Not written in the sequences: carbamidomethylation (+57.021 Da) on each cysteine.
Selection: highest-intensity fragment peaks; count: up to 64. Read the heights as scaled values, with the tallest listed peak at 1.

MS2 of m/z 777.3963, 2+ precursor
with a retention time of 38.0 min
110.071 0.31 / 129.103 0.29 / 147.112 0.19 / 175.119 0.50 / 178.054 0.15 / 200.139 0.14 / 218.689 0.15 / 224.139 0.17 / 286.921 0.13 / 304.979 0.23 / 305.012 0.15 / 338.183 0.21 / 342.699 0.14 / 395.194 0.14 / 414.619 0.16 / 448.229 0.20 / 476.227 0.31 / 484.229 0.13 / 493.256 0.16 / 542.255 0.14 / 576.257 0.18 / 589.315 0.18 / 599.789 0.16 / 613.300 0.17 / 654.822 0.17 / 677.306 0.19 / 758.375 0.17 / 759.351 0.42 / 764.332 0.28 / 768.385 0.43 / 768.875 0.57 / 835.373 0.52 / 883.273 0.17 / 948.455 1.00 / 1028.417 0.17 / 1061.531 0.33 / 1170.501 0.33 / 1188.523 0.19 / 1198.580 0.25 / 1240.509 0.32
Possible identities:
* QVQHILASTSPCGR (confidence 99%)
Modifications: only the fixed ones | Monoisotopic mass: 1552.7780 Da | Precursor error: +0.0 ppm | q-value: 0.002 | Precursor neutral mass: 1552.778 Da | Residues the ladder does not order: Q1-Q3, S10-G13
Interpreted peaks: 110.071 is Imm-H; 175.119 is y1; 200.139 is a2; 338.183 is b3-H2O; 476.227 is b4-NH3; 493.256 is b4; 576.257 is y5; 589.315 is b5-NH3; 654.822 is y12-H2O²⁺; 677.306 is y6; 764.332 is y7; 768.385 is precursor-H2O²⁺; 768.875 is precursor-NH3²⁺; 835.373 is y8; 948.455 is y9; 1061.531 is y10; 1198.580 is y11

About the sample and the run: Proteins were subjected to digestion with trypsin. The instrument in this experiment was Q Exactive HF-X; ions were fragmented by HCD.